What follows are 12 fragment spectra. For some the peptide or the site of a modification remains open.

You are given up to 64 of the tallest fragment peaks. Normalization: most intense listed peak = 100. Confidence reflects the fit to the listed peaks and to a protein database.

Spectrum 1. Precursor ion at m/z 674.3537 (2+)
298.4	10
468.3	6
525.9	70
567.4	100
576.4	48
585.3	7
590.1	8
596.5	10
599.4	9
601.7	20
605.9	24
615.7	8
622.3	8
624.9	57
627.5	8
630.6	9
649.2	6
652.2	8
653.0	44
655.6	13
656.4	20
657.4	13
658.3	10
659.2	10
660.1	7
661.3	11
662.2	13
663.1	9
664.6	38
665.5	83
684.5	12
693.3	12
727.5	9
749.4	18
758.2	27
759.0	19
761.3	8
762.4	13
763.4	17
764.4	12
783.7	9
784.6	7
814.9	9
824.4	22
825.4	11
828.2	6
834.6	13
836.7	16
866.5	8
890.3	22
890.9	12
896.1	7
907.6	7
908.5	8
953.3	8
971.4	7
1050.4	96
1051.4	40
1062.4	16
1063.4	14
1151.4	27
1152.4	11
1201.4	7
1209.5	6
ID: VPTPEMANTFLK (95%)
Matched intensity: 50%
Neutral mass: 1346.693 Da
Ions assigned: 468.3 y8-H2O(2+) | 525.9 y9(2+) | 567.4 y10-H2O(2+) | 576.4 y10(2+) | 622.3 y5 | 624.9 y11(2+) | 665.5 parent-H2O(2+) | 693.3 y6 | 824.4 y7 | 825.4 y7 13C | 953.3 y8 | 1050.4 y9 | 1051.4 y9 13C | 1151.4 y10 | 1152.4 y10 13C | 1201.4 b11

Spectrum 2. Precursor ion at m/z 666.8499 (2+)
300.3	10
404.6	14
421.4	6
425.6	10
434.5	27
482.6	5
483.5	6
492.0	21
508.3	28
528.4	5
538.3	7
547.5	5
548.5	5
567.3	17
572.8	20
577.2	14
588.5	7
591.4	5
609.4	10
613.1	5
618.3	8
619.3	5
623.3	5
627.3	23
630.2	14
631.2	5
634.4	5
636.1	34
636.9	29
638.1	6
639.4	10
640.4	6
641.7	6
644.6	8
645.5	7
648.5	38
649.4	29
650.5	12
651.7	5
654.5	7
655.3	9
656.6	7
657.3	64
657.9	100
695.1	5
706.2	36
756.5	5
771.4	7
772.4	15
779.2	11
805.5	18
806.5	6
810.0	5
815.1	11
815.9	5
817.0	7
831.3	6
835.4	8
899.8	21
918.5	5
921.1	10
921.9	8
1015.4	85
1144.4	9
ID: STEPLVESLTEK (98%)
Matched intensity: 37%
Neutral mass: 1331.685 Da
Ions assigned: 508.3 y9(2+) | 528.4 b5 | 572.8 y10(2+) | 577.2 y5 | 623.3 y11(2+) | 627.3 b6 | 657.9 parent-H2O(2+) | 706.2 y6 | 805.5 y7 | 806.5 y7 13C | 918.5 y8 | 1015.4 y9 | 1144.4 y10

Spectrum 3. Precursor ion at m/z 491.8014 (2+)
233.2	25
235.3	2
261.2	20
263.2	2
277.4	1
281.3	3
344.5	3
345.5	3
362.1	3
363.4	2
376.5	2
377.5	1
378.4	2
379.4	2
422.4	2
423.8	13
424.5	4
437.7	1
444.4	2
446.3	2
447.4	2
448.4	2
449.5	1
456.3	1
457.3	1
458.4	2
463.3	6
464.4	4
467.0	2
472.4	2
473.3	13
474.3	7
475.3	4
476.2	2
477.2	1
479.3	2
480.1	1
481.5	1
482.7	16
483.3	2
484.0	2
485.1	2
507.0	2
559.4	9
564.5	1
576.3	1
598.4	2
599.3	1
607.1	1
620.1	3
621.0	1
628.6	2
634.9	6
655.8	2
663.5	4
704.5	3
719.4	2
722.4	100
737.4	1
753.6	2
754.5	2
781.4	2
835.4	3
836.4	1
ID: FLYTLVVK (98%)
Matched intensity: 55%
Neutral mass: 981.588 Da
Ions assigned: 233.2 a2 | 261.2 b2 | 482.7 parent-H2O(2+) | 559.4 y5 | 704.5 y6-H2O | 719.4 b6-H2O | 722.4 y6 | 835.4 y7

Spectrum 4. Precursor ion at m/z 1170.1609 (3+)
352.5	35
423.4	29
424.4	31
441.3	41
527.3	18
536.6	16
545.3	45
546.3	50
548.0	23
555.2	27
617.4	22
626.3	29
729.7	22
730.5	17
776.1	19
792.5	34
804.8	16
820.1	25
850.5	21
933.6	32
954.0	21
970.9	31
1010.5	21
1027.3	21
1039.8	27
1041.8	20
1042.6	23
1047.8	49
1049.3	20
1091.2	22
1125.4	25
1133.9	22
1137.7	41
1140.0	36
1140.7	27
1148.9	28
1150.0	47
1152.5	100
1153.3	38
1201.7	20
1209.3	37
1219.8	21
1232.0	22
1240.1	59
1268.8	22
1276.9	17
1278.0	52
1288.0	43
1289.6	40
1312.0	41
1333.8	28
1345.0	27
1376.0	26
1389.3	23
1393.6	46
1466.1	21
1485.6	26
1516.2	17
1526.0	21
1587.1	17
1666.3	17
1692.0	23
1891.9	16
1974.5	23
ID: no confident match
Neutral mass: 3507.461 Da

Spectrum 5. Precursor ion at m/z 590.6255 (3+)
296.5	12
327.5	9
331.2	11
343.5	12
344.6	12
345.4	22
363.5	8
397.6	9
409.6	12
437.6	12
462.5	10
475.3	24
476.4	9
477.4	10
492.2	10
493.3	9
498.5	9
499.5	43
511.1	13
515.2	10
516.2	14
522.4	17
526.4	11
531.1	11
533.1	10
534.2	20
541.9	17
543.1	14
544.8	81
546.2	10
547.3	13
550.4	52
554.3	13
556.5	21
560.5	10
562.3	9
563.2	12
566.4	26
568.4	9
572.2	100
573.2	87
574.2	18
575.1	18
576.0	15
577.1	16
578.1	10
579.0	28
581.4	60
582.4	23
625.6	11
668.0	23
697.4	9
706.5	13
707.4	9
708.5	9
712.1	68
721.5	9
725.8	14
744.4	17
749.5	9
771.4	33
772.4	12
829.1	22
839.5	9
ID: unidentified
Neutral mass: 1768.855 Da

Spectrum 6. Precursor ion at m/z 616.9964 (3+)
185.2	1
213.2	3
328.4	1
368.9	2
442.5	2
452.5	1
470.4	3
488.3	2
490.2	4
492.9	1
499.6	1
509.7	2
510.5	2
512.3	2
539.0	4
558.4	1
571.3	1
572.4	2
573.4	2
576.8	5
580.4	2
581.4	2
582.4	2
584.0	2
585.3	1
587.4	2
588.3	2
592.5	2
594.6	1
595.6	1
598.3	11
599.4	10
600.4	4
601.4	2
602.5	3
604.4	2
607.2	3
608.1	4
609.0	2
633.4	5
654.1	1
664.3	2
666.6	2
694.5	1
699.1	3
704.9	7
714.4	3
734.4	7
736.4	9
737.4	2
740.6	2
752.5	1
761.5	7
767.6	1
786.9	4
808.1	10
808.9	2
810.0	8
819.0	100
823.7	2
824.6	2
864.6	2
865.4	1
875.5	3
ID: VIDITKGEQMTPEFLK (95%)
Matched intensity: 46%
Neutral mass: 1847.967 Da
Ions assigned: 213.2 b2 | 633.4 y5 | 704.9 y12(2+) | 734.4 y6 | 761.5 y13(2+) | 819.0 y14(2+) | 875.5 y15(2+)

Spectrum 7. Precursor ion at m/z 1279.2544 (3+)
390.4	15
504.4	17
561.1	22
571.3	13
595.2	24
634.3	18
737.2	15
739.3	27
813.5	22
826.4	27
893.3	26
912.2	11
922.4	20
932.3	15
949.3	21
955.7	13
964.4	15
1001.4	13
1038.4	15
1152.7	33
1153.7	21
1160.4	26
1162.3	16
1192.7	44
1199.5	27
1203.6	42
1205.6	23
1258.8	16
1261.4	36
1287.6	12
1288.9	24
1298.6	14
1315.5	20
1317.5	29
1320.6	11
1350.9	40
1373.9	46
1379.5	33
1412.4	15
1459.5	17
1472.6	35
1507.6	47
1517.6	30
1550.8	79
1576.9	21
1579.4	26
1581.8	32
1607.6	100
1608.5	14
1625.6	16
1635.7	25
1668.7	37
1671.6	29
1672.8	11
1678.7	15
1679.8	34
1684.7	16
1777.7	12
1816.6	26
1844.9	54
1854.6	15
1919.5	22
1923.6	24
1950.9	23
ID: not identified
Neutral mass: 3834.741 Da

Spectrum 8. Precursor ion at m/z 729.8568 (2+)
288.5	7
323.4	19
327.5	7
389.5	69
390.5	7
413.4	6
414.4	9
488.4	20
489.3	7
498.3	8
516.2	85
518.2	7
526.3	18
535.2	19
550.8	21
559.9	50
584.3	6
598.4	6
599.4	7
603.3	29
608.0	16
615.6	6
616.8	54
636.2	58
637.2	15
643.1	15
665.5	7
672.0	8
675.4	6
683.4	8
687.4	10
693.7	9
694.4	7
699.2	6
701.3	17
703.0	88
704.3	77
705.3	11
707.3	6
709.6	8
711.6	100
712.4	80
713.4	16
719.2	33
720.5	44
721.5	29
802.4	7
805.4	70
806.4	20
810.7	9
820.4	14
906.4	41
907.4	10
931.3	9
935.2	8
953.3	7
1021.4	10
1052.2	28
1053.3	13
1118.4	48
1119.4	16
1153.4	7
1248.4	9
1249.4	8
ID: EPNPDTTTDVTIR (99%)
Matched intensity: 47%
Neutral mass: 1457.699 Da
Ions assigned: 389.5 y3 | 390.5 y3 13C | 488.4 y4 | 489.3 y4 13C | 535.2 b5-H2O | 559.9 y10(2+) | 603.3 y5 | 616.8 y11(2+) | 636.2 b6-H2O | 665.5 y12(2+) | 687.4 y6-NH3 | 704.3 y6 | 705.3 y6 13C | 720.5 parent-H2O(2+) | 805.4 y7 | 806.4 y7 13C | 906.4 y8 | 907.4 y8 13C | 953.3 b9-H2O | 1021.4 y9 | 1118.4 y10 | 1119.4 y10 13C | 1153.4 b11-H2O

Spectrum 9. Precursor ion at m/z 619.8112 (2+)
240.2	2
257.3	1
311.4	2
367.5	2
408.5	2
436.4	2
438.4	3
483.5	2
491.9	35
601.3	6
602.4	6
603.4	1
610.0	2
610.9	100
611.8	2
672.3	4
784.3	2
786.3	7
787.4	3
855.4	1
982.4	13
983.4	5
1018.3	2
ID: QQPVNAYAYGK (99%)
Matched intensity: 89%
Neutral mass: 1237.608 Da
Ions assigned: 436.4 b4-NH3 | 438.4 y4 | 491.9 y9(2+) | 601.3 y5 | 610.9 parent-H2O(2+) | 672.3 y6 | 784.3 b7-NH3 | 786.3 y7 | 787.4 y7 13C | 855.4 b8-NH3 | 982.4 y9 | 983.4 y9 13C

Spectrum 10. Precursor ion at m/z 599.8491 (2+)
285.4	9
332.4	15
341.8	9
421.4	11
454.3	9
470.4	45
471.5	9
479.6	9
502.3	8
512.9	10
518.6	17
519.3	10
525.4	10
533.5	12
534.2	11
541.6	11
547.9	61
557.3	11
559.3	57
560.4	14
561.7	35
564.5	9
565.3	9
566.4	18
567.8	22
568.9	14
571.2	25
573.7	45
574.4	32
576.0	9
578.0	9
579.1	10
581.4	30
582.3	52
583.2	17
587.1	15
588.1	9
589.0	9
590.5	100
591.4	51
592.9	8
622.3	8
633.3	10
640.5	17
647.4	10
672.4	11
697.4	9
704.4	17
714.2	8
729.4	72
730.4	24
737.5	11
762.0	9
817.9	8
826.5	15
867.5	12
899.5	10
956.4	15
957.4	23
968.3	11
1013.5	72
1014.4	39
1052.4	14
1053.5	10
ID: unknown
Neutral mass: 1197.684 Da

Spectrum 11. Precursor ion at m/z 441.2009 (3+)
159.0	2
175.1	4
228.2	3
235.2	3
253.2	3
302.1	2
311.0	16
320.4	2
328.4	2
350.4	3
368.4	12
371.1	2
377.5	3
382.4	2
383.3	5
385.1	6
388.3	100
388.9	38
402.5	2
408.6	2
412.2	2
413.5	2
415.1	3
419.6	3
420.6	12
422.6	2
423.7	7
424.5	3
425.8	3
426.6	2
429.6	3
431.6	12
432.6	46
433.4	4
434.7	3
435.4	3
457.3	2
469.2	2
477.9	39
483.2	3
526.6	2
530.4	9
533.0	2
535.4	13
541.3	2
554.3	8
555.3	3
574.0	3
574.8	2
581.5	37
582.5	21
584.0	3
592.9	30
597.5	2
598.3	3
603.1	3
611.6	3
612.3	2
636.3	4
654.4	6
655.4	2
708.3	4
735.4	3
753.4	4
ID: HDDDREPGPQR (98%)
Matched intensity: 24%
Neutral mass: 1320.581 Da
Ions assigned: 175.1 y1 | 253.2 b2 | 368.4 b3 | 420.6 y7(2+) | 457.3 y4 | 477.9 y8(2+) | 483.2 b4 | 535.4 y9(2+) | 554.3 y5 | 555.3 y5 13C | 592.9 y10(2+)

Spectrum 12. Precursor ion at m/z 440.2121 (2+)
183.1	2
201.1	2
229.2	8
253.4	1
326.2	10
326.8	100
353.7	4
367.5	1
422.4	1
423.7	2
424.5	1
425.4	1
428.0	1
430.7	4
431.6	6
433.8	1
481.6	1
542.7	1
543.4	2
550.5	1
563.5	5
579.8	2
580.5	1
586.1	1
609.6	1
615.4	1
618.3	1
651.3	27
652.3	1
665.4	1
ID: LDPESYR (35%)
Neutral mass: 878.410 Da
Ions assigned: 229.2 b2 | 326.2 b3 | 651.3 y5 | 652.3 y5 13C

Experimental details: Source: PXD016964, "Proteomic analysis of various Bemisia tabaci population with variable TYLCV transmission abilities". Source organism: Bemisia tabaci. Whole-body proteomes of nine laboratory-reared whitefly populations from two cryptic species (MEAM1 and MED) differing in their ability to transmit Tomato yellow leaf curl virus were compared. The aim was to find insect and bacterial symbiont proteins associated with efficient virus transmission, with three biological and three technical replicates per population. Recorded for this sample: material: whole adult insects; medium: cotton seedlings. Digestion of the proteins employed trypsin. For these measurements the instrument was LTQ Orbitrap Velos. Fragment masses are of low resolution, good to about 0.5 m/z.